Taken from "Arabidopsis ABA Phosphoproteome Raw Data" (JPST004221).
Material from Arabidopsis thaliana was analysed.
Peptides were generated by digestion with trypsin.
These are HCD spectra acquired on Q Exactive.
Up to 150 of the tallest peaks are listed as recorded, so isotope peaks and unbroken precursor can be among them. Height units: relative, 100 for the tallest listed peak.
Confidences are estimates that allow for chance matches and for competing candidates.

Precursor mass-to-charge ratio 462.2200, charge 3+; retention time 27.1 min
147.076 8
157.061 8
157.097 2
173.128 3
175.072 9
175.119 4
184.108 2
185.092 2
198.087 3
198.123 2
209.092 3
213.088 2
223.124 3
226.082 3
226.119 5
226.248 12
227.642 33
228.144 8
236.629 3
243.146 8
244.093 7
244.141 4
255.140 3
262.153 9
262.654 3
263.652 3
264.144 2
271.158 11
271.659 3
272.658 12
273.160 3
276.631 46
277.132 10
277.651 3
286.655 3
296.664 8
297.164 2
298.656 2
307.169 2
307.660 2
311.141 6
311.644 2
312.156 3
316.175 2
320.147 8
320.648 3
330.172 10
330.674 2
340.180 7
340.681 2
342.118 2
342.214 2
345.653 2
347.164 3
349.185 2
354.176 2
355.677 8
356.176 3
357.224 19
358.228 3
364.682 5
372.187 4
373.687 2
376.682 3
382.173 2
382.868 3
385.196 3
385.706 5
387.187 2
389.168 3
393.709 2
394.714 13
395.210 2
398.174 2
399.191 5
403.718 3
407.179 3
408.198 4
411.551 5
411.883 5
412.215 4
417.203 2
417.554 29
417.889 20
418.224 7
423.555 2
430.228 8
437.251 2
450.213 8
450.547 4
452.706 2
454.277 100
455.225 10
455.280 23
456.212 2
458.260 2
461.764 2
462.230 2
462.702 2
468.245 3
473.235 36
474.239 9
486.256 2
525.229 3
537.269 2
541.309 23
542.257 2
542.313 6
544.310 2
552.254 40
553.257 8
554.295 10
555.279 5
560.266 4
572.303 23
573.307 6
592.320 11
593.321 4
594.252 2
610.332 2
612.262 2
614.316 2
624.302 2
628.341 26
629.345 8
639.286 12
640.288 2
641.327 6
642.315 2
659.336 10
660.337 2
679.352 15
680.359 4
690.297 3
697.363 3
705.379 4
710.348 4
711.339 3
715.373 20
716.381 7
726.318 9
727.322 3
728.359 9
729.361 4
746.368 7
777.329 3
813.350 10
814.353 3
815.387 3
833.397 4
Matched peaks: y1 +R at 175.119, y2 +S[Phospho] at 342.118, y4 +PL at 552.254, y4^2 at 276.631, y5 +S at 639.286, y5^2 at 320.147, y6 +S at 726.318, y7 +S at 813.350, y7^2 at 407.179, b2 +NK at 243.146, b3 +E at 372.187, b4 +T at 473.235, b5 +V at 572.303, b5^2 at 286.655, b6 +S at 659.336, b6^2 at 330.172, b7 +S at 746.368, b7^2 at 373.687, b8 +S at 833.397, b8^2 at 417.203, y2-98 at 244.141, y3-98 at 357.224, y4-98 at 454.277, y4-98^2 at 227.642, y5-98 at 541.309, y5-98^2 at 271.158, y5-18^2 at 311.141, y6-98 at 628.341, y7-98 at 715.373, y7-18^2 at 398.174, b2-17 at 226.119, b3-18 at 354.176, b4-18 at 455.225, b5-18 at 554.295, b5-17 at 555.279, b5-18^2 at 277.651, b6-18 at 641.327, b6-17 at 642.315, b7-18 at 728.359, b7-18^2 at 364.682, b8-18 at 815.387, b8-18^2 at 408.198, a5 at 544.310, precursor-18^3 at 456.212, internal-SS-28 at 147.076, internal-SS-18 at 157.061, internal-SP-28 at 157.097, internal-SS at 175.072, internal-SP at 185.092, internal-KETV at 458.260, y4-98^2 M+1 at 228.144, y5-98^2 M+1 at 271.659, y4^2 M+1 at 277.132, y5-18^2 M+1 at 311.644, y5^2 M+1 at 320.648, b6^2 M+1 at 330.674, y3-98 M+1 at 358.228, y4-98 M+1 at 455.280, b4 M+1 at 474.239, y5-98 M+1 at 542.313, y4 M+1 at 553.257, b5 M+1 at 573.307, y6-98 M+1 at 629.345, y5 M+1 at 640.288, b6 M+1 at 660.337, y7-98 M+1 at 716.381, y6 M+1 at 727.322, b7-18 M+1 at 729.361, y7 M+1 at 814.353
Peptide matches:
* NKETVSSSPLS[Phospho]R (99%)
Modifications: phosphorylation on S11
Chemical formula: C53H94N17O24P
Error: -1.0 ppm
Intensity explained: 66%
Bond coverage: 9 of 11
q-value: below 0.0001
Stretches of unproven order: N1-K2, P9-L10